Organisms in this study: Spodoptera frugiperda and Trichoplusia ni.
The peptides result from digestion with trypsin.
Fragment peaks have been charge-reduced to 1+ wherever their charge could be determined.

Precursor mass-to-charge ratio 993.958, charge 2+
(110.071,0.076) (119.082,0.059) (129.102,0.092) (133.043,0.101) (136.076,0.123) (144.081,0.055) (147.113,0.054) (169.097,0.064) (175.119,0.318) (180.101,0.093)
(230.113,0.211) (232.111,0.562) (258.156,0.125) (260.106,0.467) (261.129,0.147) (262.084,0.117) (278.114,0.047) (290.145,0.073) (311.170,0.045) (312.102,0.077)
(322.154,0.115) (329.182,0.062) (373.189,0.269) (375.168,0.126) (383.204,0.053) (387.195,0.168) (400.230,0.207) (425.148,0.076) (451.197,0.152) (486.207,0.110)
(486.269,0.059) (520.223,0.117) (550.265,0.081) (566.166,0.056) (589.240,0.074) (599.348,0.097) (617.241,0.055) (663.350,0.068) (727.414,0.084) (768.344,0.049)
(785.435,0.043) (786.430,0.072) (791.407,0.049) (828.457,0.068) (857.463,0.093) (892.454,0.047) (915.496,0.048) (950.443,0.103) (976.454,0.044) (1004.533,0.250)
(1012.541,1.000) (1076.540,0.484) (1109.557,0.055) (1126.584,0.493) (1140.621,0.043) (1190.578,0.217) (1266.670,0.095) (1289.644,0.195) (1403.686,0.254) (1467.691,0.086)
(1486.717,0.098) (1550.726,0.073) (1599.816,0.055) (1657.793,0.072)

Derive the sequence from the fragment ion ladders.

For precursor m/z 993.958 and charge 2+: neutral mass 1985.901 Da.

Reading the y ions from the C-terminus, with water plus a proton (19.018) as the start:
y1 175.119: +156.101 = R
y2 322.154: +147.035 = M(+15.99)
y3 451.197: +129.043 = E
y4 550.265: +99.068 = V
y5 663.350: +113.085 = L/I
y6 791.407: +128.057 = Q
y7 892.454: +101.047 = T
y9 1076.540: +184.086 = a mass that would fit P + S
y10 1190.578: +114.038 = N
y12 1467.691: +277.113 = a mass that would fit N + Y
From: last y ion; to: whole peptide (MH+); difference: 519.22 = an open gap

With a proton (1.007) as the starting point, the b ladder from the N-terminus reads:
b2 260.106: +259.099 = a mass that would fit C(+57.02) + V, or M + Q
b3 373.189: +113.083 = L/I
b4 520.223: +147.034 = M(+15.99)

From these steps alone: <259.099>LM(+15.99)<277.113>N<184.086>TQLVEM(+15.99)R. Any L could be I.

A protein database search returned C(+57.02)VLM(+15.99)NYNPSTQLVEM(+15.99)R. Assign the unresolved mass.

The gap of 259.099 is C(+57.02)V, calculated 259.099.
The gap of 277.113 is NY, calculated 277.106.
The gap of 184.086 is PS, calculated 184.085.
Its calculated mass is 1985.901 Da, and the precursor gives 1985.901.

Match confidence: 99%
Assignments: {"175.119": "y(1)", "322.154": "y(2)", "451.197": "y(3)", "550.265": "y(4)", "663.350": "y(5)", "791.407": "y(6)", "892.454": "y(7)", "1076.540": "y(9)", "1190.578": "y(10)", "1467.691": "y(12)", "260.106": "b(2)", "373.189": "b(3)", "520.223": "b(4)", "258.156": "y(2)-CH4SO", "387.195": "y(3)-CH4SO", "486.269": "y(4)-CH4SO", "599.348": "y(5)-CH4SO", "828.457": "y(7)-CH4SO", "1012.541": "y(9)-CH4SO", "1126.584": "y(10)-CH4SO", "1289.644": "y(11)-CH4SO", "1403.686": "y(12)-CH4SO", "1550.726": "y(13)-CH4SO", "617.241": "b(5)-NH3", "133.043": "a(1)", "232.111": "a(2)", "375.168": "internal-LM(+15.99)N", "425.148": "internal-M(+15.99)NY", "136.076": "immonium Y"}